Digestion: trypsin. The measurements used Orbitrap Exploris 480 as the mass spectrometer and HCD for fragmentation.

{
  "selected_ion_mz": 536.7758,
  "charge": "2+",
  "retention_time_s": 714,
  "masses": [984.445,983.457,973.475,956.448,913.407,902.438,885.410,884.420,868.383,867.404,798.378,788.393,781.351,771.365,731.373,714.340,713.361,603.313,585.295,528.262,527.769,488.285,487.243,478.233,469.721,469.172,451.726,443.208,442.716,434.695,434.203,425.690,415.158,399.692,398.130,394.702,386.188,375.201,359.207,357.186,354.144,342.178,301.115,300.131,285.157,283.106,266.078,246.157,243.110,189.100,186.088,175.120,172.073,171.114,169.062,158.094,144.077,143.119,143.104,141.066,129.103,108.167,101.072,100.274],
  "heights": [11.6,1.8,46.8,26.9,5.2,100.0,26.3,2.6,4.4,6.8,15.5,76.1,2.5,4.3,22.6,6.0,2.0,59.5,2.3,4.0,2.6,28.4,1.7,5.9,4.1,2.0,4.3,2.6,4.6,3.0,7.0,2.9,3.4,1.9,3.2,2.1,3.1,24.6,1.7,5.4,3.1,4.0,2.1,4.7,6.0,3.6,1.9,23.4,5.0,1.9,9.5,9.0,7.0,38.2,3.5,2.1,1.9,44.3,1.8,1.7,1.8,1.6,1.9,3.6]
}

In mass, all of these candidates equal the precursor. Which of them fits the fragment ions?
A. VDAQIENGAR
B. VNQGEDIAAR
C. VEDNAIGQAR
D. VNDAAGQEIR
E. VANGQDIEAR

E; VANGQDIEAR. For the b and y ions, the match counts are 4 for A, 6 for B, 4 for C, 3 for D and 15 for E.

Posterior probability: 99%
Peaks accounted for:
101.072  immonium Q
143.119  a2
144.077  NG-CO internal
158.094  y1-NH3
171.114  b2
172.073  NG internal
175.120  y1
186.088  AN internal
243.110  ANG internal
246.157  y2
285.157  b3
300.131  NGQ internal
301.115  GQD internal
342.178  b4
357.186  y3-H2O
375.201  y3
386.188  y7-NH3^2+
394.702  y7^2+
415.158  NGQD internal
442.716  y8-H2O^2+
443.208  y8-NH3^2+
451.726  y8^2+
478.233  y9-H2O^2+
487.243  y9^2+
488.285  y4
527.769  parent-H2O^2+
528.262  parent-NH3^2+
603.313  y5
713.361  y6-H2O
714.340  y6-NH3
731.373  y6
771.365  y7-NH3
788.393  y7
884.420  y8-H2O
885.410  y8-NH3
902.438  y8
956.448  y9-NH3
973.475  y9